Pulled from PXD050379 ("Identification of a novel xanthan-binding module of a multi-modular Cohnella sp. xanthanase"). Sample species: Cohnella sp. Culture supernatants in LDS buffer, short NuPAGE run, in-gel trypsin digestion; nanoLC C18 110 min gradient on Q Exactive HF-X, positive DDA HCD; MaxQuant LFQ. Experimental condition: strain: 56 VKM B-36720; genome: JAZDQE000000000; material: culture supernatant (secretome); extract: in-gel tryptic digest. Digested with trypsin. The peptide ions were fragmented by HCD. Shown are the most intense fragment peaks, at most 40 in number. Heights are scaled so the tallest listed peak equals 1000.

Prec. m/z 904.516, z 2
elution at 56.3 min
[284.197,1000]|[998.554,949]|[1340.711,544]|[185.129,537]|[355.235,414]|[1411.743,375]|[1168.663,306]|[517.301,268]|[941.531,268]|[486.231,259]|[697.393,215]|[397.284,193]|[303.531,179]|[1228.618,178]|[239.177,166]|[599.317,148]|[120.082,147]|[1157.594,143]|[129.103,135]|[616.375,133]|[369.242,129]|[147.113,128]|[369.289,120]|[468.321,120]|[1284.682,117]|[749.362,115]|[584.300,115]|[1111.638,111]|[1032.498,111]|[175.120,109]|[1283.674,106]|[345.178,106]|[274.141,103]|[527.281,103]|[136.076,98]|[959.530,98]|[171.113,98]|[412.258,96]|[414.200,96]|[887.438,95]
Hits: {"IAVIAGDGIGPEVVGEAIK": "99%"}
Molecular formula: C81H138N20O26 | Calculated mass: 1807.0091 Da
Peak labels:
  129.103 y1-H2O
  147.113 y1
  171.113 internal-AV
  185.129 b2
  284.197 b3
  355.235 internal-AVIA
  369.289 a4
  397.284 b4
  468.321 b5
  517.301 y5
  616.375 y6
  697.393 b8
  941.531 y9
  998.554 y10
  1111.638 y11
  1168.663 y12
  1283.674 y13
  1284.682 y13+i
  1340.711 y14
  1411.743 y15